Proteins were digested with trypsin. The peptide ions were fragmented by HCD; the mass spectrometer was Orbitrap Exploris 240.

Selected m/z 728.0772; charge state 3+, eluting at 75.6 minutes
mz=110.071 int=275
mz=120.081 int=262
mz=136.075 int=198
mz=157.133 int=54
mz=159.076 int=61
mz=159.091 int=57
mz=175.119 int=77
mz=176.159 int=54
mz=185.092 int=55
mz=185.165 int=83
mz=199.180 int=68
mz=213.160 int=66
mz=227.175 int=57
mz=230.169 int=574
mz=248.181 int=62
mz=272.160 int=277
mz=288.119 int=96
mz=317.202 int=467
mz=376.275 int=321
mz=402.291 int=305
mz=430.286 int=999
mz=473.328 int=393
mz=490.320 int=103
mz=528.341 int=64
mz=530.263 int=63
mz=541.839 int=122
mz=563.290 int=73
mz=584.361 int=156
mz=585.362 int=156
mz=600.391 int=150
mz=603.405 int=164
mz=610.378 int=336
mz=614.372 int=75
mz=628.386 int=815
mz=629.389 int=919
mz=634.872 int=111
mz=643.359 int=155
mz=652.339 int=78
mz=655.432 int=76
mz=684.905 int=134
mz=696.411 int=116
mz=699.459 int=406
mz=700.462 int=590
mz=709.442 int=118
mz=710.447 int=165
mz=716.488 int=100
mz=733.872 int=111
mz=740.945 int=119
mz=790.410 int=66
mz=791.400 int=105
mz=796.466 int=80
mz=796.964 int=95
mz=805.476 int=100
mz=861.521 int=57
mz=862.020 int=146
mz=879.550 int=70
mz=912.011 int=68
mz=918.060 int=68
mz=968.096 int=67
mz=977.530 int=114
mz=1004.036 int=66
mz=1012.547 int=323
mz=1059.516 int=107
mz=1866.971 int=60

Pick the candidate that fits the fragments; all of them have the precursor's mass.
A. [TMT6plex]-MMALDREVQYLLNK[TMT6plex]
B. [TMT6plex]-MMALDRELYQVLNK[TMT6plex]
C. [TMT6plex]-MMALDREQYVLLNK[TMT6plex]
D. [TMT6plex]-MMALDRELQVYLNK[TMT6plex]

A fits best. Count of matched b and y ions: 11 for A, 7 for B, 9 for C and 7 for D.

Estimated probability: 0.99
Fragment ions: y1 +K[TMT6plex] at 376.275, y2 +N at 490.320, y3 +L at 603.405, y4 +L at 716.488, y5 +Y at 879.550, y9++ at 696.411, b3 +[TMT6plex]-MMA at 563.290, b5 +LD at 791.400, b9++ at 652.339, b10++ +Y at 733.872, b11++ +L at 790.410, y4-NH3 at 699.459, b7-NH3 at 1059.516, b7-NH3++ at 530.263, immonium Y at 136.075, tag ion at 230.169